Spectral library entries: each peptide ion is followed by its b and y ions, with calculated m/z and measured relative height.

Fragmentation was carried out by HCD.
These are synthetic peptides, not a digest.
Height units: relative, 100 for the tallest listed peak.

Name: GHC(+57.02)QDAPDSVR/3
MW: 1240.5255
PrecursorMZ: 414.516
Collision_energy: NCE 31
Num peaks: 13
175.119 16 y1
178.063 3 b3++
195.088 15 b2
274.187 5 y2
287.153 45 y5++
355.118 10 b3
361.219 54 y3
476.246 54 y4
483.177 10 b4
573.299 100 y5
598.204 27 b5
644.336 3 y6
669.241 9 b6

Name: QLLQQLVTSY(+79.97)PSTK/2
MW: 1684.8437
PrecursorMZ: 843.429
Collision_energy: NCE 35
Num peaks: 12
147.113 9 y1
242.150 57 b2
248.160 15 y2
335.193 11 y3
355.234 34 b3
432.245 100 y4
483.293 10 b4
675.275 18 y5
762.307 26 y6
863.355 49 y7
962.423 33 y8
1075.507 18 y9

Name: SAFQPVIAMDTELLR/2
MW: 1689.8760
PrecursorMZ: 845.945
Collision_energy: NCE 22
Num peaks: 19
175.119 3 y1
306.145 14 b3
434.203 30 b4
531.256 1 b5
629.347 19 y11++
630.325 6 b6
631.377 1 y5
693.376 13 y12++
743.409 11 b7
746.404 5 y6
766.911 7 y13++
814.446 5 b8
877.445 12 y7
945.486 1 b9
948.482 25 y8
1061.566 14 y9
1160.634 5 y10
1257.687 100 y11
1385.746 3 y12

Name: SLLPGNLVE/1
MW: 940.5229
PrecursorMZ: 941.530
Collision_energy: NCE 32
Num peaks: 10
201.123 13 b2
247.129 4 y2
314.207 5 b3
411.260 1 b4
531.277 3 y5
582.325 8 b6
628.330 100 y6
695.409 12 b7
741.414 14 y7
794.477 3 b8